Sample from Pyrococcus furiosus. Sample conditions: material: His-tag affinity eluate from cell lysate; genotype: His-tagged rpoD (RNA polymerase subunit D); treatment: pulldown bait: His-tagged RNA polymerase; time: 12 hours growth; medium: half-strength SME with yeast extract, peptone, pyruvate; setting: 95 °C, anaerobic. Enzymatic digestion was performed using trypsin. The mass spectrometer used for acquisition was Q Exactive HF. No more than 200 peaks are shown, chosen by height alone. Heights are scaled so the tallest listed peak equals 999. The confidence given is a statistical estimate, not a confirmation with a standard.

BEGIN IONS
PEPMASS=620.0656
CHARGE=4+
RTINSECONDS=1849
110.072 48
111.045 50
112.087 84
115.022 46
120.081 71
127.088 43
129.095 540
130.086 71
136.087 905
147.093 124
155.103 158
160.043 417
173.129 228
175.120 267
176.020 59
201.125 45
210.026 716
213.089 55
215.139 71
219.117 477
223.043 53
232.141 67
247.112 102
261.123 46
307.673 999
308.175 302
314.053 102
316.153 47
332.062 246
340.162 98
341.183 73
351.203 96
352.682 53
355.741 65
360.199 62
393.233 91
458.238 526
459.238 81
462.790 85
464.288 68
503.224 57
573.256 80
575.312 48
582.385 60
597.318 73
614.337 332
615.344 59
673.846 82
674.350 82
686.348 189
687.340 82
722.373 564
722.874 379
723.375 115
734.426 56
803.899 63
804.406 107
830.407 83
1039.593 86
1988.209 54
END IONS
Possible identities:
1) M(ox)VLNGPDKYPGANYVIDPEGRR - probable, 90%
Monoisotopic mass: 2476.2169 Da; Explained intensity: 43%; Cleavages seen: 8 of 21; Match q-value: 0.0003; Observed mass: 2476.233 Da; Order not shown by the fragments: M1-V2, N4-K8, G11-D17, P18-E19, G20-R21
Fragment assignments:
175.120 y1 +R
130.086 y3(3+) +GR
614.337 y5 +PE
307.673 y5(2+)
673.846 y12(2+)
722.373 y13(2+) +P
803.899 y14(2+) +Y
247.112 b2 +M(ox)V
360.199 b3 +L
597.318 y5-NH3
219.117 a2
340.162 PGAN internal
341.183 PDK internal
503.224 PGANY internal
112.087 imm R-NH3
308.175 y5(2+) 13C
615.344 y5 13C
674.350 y12(2+) 13C
722.874 y13(2+) 13C
723.375 y13(2+) 13C2
804.406 y14(2+) 13C